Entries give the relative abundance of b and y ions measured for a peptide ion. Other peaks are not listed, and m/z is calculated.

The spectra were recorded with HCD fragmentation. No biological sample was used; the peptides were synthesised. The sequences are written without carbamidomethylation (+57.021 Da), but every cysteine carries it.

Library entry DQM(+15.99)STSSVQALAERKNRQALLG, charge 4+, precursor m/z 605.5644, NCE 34
720.426 Th, 100 = y13++
784.455 Th, 93 = y14++
684.907 Th, 51 = y12++
628.365 Th, 33 = y11++
244.093 Th, 27 = b2
921.021 Th, 16 = y17++
391.128 Th, 13 = b3
833.989 Th, 11 = y15++
877.505 Th, 11 = y16++
189.123 Th, 10 = y2
528.325 Th, 8 = y9++
971.545 Th, 6 = y18++
579.208 Th, 5 = b5
592.847 Th, 5 = y10++
478.160 Th, 4 = b4
753.272 Th, 3 = b7
771.447 Th, 3 = y7
899.542 Th, 2 = y8
1015.061 Th, 2 = y19++
523.306 Th, 1 = y14+++
556.329 Th, 1 = y15+++

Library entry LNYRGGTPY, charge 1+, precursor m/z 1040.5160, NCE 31
547.299 Th, 100 = b4
279.134 Th, 69 = y2
228.134 Th, 60 = b2
762.389 Th, 41 = b7
813.389 Th, 31 = y7
391.198 Th, 22 = b3
859.442 Th, 16 = b8
380.182 Th, 14 = y3
650.326 Th, 13 = y6
604.320 Th, 12 = b5
661.342 Th, 12 = b6

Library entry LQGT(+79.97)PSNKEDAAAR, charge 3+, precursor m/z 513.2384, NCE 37
529.765 Th, 100 = y10++
632.300 Th, 90 = y6
388.230 Th, 82 = y4
503.257 Th, 77 = y5
961.470 Th, 49 = y9
760.395 Th, 40 = y7
874.438 Th, 32 = y8
242.150 Th, 31 = b2
175.119 Th, 30 = y1
1058.522 Th, 26 = y10
481.239 Th, 21 = y9++
317.193 Th, 19 = y3
246.156 Th, 13 = y2
437.723 Th, 11 = y8++
380.701 Th, 8 = y7++
299.171 Th, 4 = b3

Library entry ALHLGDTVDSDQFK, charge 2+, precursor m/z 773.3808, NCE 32
322.187 Th, 100 = b3
1111.490 Th, 67 = y10
681.320 Th, 55 = y12++
1224.574 Th, 41 = y11
624.299 Th, 23 = y5
294.181 Th, 17 = y2
435.271 Th, 15 = b4
739.326 Th, 15 = y6
147.113 Th, 14 = y1
939.442 Th, 14 = y8
422.240 Th, 10 = y3
1054.469 Th, 10 = y9
404.222 Th, 8 = b8++
1124.522 Th, 8 = b11
607.320 Th, 6 = b6
838.394 Th, 6 = y7
922.463 Th, 6 = b9
1252.580 Th, 6 = b12
537.267 Th, 5 = y4
492.293 Th, 4 = b5
737.862 Th, 4 = y13++
807.436 Th, 4 = b8
1361.633 Th, 4 = y12
708.367 Th, 3 = b7
185.128 Th, 2 = b2
461.735 Th, 2 = b9++
1399.649 Th, 2 = b13

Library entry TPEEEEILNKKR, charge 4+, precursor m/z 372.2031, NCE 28
329.722 Th, 100 = y5++
386.264 Th, 64 = y6++
199.108 Th, 34 = b2
545.352 Th, 34 = y4
457.193 Th, 29 = b4
450.785 Th, 22 = y7++
586.235 Th, 19 = b5
273.180 Th, 17 = y4++
658.436 Th, 17 = y5
462.253 Th, 15 = y11+++
431.309 Th, 14 = y3
303.214 Th, 12 = y2
328.150 Th, 12 = b3
175.119 Th, 10 = y1
257.845 Th, 5 = y6+++
515.306 Th, 5 = y8++
715.278 Th, 5 = b6
220.150 Th, 2 = y5+++

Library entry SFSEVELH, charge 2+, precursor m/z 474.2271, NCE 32
156.077 Th, 100 = y1
713.346 Th, 76 = y6
269.161 Th, 46 = y2
235.108 Th, 36 = b2
497.272 Th, 30 = y4
398.203 Th, 19 = y3
626.314 Th, 14 = y5
322.140 Th, 5 = b3

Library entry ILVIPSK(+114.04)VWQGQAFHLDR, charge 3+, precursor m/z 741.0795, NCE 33
227.175 Th, 100 = b2
891.955 Th, 85 = y14++
326.244 Th, 49 = b3
943.474 Th, 48 = y8
1257.612 Th, 40 = y10
175.119 Th, 25 = y1
1071.533 Th, 25 = y9
948.497 Th, 23 = y15++
687.357 Th, 17 = y5
540.289 Th, 16 = y4
758.394 Th, 15 = y6
1356.681 Th, 12 = y11
843.429 Th, 11 = y13++
536.270 Th, 10 = y9++
886.453 Th, 9 = y7
403.230 Th, 8 = y3
799.913 Th, 8 = y12++
678.844 Th, 6 = y11++
290.146 Th, 5 = y2

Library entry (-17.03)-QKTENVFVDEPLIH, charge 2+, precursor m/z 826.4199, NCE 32
156.077 Th, 100 = y1
479.298 Th, 36 = y4
969.504 Th, 31 = y8
269.161 Th, 26 = y2
240.134 Th, 17 = b2
683.336 Th, 17 = b6
470.225 Th, 16 = b4
723.367 Th, 14 = y6
822.436 Th, 13 = y7
584.267 Th, 11 = b5
341.182 Th, 10 = b3
608.340 Th, 9 = y5
1068.572 Th, 7 = y9
1173.542 Th, 7 = b10
929.473 Th, 6 = b8
1044.500 Th, 6 = b9
1182.615 Th, 6 = y10
830.404 Th, 5 = b7
1383.679 Th, 4 = b12
382.245 Th, 2 = y3
1412.706 Th, 2 = y12

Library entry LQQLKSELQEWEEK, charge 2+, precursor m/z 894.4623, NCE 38
242.150 Th, 100 = b2
370.208 Th, 51 = b3
591.277 Th, 29 = y4
276.155 Th, 25 = y2
1177.537 Th, 21 = y9
147.113 Th, 20 = y1
720.320 Th, 16 = y5
1305.632 Th, 13 = y10
961.463 Th, 11 = y7
405.198 Th, 10 = y3
848.378 Th, 9 = y6
483.293 Th, 8 = b4
827.462 Th, 6 = b7
940.546 Th, 5 = b8
1090.505 Th, 5 = y8
1418.716 Th, 5 = y11
1068.605 Th, 3 = b9
1383.727 Th, 3 = b11

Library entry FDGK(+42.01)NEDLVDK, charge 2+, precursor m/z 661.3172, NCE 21
832.405 Th, 100 = y7
262.140 Th, 84 = y2
1059.532 Th, 78 = y9
530.269 Th, 69 = y9++
263.103 Th, 51 = b2
361.208 Th, 35 = y3
1060.495 Th, 35 = b9
490.230 Th, 33 = b4
587.783 Th, 30 = y10++
718.362 Th, 28 = y6
147.113 Th, 25 = y1
589.319 Th, 23 = y5
474.292 Th, 20 = y4
1174.559 Th, 20 = y10
1175.521 Th, 16 = b10
848.342 Th, 14 = b7
961.426 Th, 13 = b8
604.273 Th, 11 = b5
1002.510 Th, 11 = y8
733.315 Th, 9 = b6
320.124 Th, 8 = b3
501.759 Th, 4 = y8++

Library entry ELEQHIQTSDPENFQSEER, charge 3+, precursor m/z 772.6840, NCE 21
568.254 Th, 100 = y9++
1181.543 Th, 29 = b10
648.295 Th, 22 = y5
1135.501 Th, 21 = y9
520.236 Th, 20 = y4
761.344 Th, 20 = b13++
591.275 Th, 19 = b10++
909.406 Th, 18 = y7
795.363 Th, 16 = y6
625.768 Th, 11 = y10++
834.879 Th, 10 = b14++
878.437 Th, 8 = b7
704.323 Th, 7 = b12++
1038.449 Th, 7 = y8
455.207 Th, 6 = y7++
719.808 Th, 6 = y12++
1037.459 Th, 5 = y17++
304.162 Th, 4 = y2
433.204 Th, 4 = y3
750.378 Th, 4 = b6
898.908 Th, 4 = b15++
1066.516 Th, 4 = b9
1250.528 Th, 4 = y10
243.134 Th, 3 = b2
398.185 Th, 3 = y6++
490.246 Th, 3 = b8++
639.802 Th, 3 = b11++
669.284 Th, 3 = y11++
979.484 Th, 3 = b8
175.119 Th, 2 = y1
324.651 Th, 2 = y5++
439.722 Th, 2 = b7++
533.762 Th, 2 = b9++
637.294 Th, 2 = b5
783.837 Th, 2 = y13++
1337.560 Th, 2 = y11
1407.639 Th, 2 = b12
972.938 Th, 1 = y16++